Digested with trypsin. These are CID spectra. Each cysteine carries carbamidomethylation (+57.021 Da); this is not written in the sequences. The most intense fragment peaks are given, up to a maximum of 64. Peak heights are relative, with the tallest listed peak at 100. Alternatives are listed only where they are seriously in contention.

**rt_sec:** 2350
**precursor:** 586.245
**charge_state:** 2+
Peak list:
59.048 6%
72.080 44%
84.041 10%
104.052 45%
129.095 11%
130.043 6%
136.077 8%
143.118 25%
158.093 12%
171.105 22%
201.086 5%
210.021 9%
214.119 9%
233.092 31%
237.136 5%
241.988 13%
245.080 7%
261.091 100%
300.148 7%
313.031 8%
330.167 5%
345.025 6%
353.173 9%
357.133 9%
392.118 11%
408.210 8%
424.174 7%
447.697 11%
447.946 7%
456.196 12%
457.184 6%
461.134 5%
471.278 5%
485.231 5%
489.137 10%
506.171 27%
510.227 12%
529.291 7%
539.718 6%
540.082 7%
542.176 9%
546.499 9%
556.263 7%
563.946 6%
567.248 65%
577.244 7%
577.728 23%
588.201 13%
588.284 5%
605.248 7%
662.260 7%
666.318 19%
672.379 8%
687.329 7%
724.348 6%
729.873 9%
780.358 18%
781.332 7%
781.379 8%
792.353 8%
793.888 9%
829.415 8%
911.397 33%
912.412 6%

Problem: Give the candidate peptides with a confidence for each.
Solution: MEMNVGGYDR
Conf.: 99%
Close rivals: none

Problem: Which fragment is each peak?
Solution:
72.080,imm. V
104.052,imm. M
136.077,imm. Y
158.093,y1-NH3+
214.119,int NV
233.092,a2+
261.091,b2+
506.171,b4+
510.227,y4+
567.248,y5+
577.244,p-H2O++
577.728,p-NH3++
662.260,b6+
666.318,y6+
780.358,y7+
911.397,y8+

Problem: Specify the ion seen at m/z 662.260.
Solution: m/z 662.260 is assigned as b6+, that is, the first 6 residues (MEMNVG), charge 1+.

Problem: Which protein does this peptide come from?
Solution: DUF2892 domain-containing protein (BM92_07075, M0J4C7), residues 1 to 10.